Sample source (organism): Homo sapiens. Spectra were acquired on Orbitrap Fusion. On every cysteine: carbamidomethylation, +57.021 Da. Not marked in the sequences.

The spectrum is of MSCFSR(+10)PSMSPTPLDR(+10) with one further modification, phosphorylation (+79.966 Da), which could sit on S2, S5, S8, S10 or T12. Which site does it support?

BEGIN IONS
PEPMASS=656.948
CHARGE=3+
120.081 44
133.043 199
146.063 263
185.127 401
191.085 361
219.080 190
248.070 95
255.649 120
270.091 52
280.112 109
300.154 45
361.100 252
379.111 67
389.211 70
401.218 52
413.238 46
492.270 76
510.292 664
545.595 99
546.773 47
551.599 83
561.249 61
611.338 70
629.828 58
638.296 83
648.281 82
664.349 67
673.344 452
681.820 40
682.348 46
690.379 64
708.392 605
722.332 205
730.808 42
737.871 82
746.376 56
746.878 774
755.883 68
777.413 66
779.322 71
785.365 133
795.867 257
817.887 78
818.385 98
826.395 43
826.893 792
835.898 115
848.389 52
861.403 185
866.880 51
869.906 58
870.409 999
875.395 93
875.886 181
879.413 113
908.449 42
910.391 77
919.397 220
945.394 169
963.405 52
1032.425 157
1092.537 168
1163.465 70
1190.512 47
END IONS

Site = S10; peptide = MSCFSR(+10)PSMS(ph)PTPLDR(+10). The fragment evidence, y7 at 875.395 and b8 at 963.405, agrees with S10 but not with S8. y5 at 611.338 and y6 at 708.392: consistent with S10, not with T12. ion(s): b6 at 779.322, y7 at 875.395 and b8 at 963.405 | fits: S10 | does not fit: S5.

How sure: 0.99
Fragment assignments:
  120.08 imm. F
  133.04 imm. C(cam)
  185.13 y1
  191.09 a2
  219.08 b2
  248.07 int(SC)
  255.65 y4++
  300.15 y2
  361.10 b3-H2O
  379.11 b3
  389.21 y7-H3PO4++
  401.22 int(FSR(+10))
  413.24 y3
  510.29 y4
  546.77 y10-H3PO4++
  561.25 int(CFSR(+10))
  611.34 y5
  629.83 y11-H3PO4++
  673.34 y12-H3PO4++
  690.38 y6-H2O
  708.39 y6
  722.33 y12++
  746.88 y13-H3PO4++
  777.41 y7-H3PO4
  779.32 b6
  795.87 y13++
  826.89 y14-H3PO4++
  866.88 y14-H2O++
  870.41 y15-H3PO4++
  875.40 y7
  875.89 y14++
  908.45 y8-H3PO4
  910.39 y15-H2O++
  919.40 y15++
  945.39 b8-H2O
  963.41 b8
  1092.54 y10-H3PO4
  1163.47 b10-H3PO4
  1190.51 y10